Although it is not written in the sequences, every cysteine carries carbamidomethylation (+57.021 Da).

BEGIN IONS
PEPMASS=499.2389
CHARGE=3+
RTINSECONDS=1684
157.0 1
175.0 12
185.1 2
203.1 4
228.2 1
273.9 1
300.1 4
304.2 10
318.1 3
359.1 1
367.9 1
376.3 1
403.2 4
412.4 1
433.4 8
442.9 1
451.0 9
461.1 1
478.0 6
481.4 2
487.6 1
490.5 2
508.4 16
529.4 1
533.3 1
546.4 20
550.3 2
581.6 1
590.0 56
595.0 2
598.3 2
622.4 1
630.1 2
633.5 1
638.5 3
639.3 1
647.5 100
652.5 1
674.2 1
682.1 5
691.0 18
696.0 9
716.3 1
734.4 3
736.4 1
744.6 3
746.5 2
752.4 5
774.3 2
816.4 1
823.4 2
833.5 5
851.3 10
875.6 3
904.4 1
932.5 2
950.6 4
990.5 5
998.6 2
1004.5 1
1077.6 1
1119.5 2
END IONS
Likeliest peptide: DSDYDRVVLEER, probability 0.99
Modified residues: none
Formula: C62H98N18O25
Error: -0.1 ppm
Share of listed intensity explained: 79%
Identified fragments: [(175.0, "y1 or a2"), (185.1, "b2-H2O"), (203.1, "b2"), (300.1, "b3-H2O"), (304.2, "y2"), (318.1, "b3"), (433.4, "y3"), (451.0, "y7++"), (508.4, "y8++"), (546.4, "y4"), (590.0, "y9++"), (638.5, "y10-H2O++"), (647.5, "y10++"), (682.1, "y11-H2O++"), (691.0, "y11++"), (734.4, "b6-H2O"), (744.6, "y6"), (752.4, "b6"), (833.5, "b7-H2O"), (851.3, "b7"), (950.6, "b8")]

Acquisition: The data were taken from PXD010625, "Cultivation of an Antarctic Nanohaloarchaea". The study cultivates the Antarctic nanohaloarchaeon Candidatus Nanohaloarchaeum antarcticus and shows it depends on the haloarchaeal host Halorubrum lacusprofundi. Proteomics of an enrichment co-culture rich in the nanohaloarchaeon assessed its metabolic pathways and the very large SPEARE protein. Protein from one culture was separated by gel electrophoresis into molecular-weight slices, and each slice was analysed. Experimental condition: run type: fraction series; organism: Candidatus Nanohaloarchaeum antarcticus with Halorubrum lacusprofundi (enrichment co-culture); material: cells (whole cell protein extract); extract: SDS-PAGE gel slice, in-gel trypsin digest; fraction: gel slice 52-95 kDa. The peptides result from digestion with trypsin. Instrument for these spectra: Orbitrap Fusion Lumos. Fragment tolerance: 0.5 m/z.